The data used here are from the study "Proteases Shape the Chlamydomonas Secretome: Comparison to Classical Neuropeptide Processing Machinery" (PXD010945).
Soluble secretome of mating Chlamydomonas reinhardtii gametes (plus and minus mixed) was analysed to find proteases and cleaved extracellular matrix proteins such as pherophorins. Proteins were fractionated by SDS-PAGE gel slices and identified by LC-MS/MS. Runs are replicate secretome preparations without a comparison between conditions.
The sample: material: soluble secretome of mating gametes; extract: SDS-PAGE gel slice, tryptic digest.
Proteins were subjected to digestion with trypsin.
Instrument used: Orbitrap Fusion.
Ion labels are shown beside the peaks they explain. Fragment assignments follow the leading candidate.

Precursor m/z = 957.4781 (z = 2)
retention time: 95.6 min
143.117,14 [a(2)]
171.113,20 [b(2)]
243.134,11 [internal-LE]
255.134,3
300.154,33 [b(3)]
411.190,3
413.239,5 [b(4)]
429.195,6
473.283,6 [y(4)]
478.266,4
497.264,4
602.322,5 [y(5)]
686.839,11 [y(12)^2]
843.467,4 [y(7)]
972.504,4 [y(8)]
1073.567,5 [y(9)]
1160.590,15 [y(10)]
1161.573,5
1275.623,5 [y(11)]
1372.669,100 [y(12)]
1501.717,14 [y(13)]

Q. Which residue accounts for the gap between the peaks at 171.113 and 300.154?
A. Spacing 129.041 -> glutamate (E), residue mass 129.043.

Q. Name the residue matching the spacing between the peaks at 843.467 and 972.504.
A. Measured gap 129.037 versus residue mass 129.043: a match to glutamate (E).

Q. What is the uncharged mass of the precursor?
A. Using (m/z − 1.00728) × 2, the mass is 1912.942 Da.

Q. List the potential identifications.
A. GLELEPDSTELQEGLQR (prob. 99%)

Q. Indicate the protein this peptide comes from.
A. STI1 domain-containing protein (CHLRE_03g189950v5, A0A2K3DY96), residues 482 to 498.

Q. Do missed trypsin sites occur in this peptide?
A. It has none.

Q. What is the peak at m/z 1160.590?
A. m/z 1160.590 is due to y(10), that is, the last 10 residues (STELQEGLQR), charge 1+.

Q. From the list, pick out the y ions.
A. y4, y5, y7, y8, y9, y10, y11, y12 and y13.